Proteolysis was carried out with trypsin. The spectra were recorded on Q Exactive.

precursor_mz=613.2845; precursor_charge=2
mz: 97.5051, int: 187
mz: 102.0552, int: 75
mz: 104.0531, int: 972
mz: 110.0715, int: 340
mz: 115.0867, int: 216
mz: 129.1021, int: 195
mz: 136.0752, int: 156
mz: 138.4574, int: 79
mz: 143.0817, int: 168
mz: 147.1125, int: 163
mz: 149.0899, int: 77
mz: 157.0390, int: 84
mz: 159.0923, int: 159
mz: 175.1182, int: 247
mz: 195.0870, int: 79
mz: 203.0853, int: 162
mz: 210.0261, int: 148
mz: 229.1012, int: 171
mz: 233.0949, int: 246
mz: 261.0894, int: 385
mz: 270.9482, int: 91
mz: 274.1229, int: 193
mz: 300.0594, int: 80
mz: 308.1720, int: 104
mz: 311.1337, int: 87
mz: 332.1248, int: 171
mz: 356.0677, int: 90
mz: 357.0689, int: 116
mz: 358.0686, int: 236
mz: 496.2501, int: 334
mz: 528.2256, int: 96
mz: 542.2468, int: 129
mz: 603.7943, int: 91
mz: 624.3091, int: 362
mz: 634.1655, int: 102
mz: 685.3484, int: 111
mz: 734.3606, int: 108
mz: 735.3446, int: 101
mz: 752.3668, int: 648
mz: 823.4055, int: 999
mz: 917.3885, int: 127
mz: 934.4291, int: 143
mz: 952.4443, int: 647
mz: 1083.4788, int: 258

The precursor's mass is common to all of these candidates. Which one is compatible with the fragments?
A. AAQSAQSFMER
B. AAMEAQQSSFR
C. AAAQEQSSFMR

Option B: AAMEAQQSSFR. Totals of matched b and y ions: 4 for A, 10 for B and 4 for C.

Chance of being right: 99%
Annotated peaks: 102.0552: Imm-E; 104.0531: Imm-M; 115.0867: a2; 143.0817: b2; 175.1182: y1; 203.0853: internal-AM; 233.0949: internal-ME-28; 261.0894: internal-ME; 274.1229: b3; 332.1248: internal-AME; 496.2501: y4; 542.2468: y9^2; 624.3091: y5; 734.3606: y6-18; 735.3446: y6-17; 752.3668: y6; 823.4055: y7; 934.4291: y8-18; 952.4443: y8; 1083.4788: y9